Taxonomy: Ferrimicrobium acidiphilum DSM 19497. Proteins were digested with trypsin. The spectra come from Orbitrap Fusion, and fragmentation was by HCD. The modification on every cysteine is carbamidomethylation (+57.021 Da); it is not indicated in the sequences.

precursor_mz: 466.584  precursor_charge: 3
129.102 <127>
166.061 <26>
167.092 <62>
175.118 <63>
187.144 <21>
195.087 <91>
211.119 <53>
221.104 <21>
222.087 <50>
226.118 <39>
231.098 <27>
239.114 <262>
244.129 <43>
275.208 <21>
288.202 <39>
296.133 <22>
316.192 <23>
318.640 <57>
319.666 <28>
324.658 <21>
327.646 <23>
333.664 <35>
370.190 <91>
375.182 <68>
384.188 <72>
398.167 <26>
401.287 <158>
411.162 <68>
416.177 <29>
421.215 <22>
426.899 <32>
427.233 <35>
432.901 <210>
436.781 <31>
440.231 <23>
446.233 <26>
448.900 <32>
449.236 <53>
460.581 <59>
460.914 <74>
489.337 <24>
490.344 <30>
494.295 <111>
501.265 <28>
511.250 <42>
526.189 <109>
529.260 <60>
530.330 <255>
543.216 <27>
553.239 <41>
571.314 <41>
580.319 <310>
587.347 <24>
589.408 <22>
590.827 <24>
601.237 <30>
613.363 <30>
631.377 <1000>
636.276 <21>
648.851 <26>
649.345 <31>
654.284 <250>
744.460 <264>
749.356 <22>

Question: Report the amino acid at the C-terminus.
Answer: Arginine [R].

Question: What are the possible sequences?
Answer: THGDDKITEIIR [confident, 99%]

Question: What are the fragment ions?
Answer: y1 +R (175.118), y2 +I (288.202), y3 +I (401.287), y4 +E (530.330), y5 +T (631.377), y5++ (316.192), y6 +I (744.460), y7++ +K (436.781), y8++ +D (494.295), y10++ +GD (580.319), y11++ +H (648.851), y11+++ (432.901), b2 +TH (239.114), b3 +G (296.133), b4 +D (411.162), b5 +D (526.189), b6 +K (654.284), b6++ (327.646), b7++ +I (384.188), y5-H2O (613.363), y10-H2O++ (571.314), b2-H2O (221.104), b6-H2O (636.276), b6-H2O++ (318.640), b7-H2O (749.356), b7-H2O++ (375.182), a2 (211.119), prec-H2O+++ (460.581), internal HG-CO (167.092), internal HG (195.087), internal TE (231.098), internal DK (244.129), internal GDDK (416.177), prec-H2O+++ M+1 (460.914)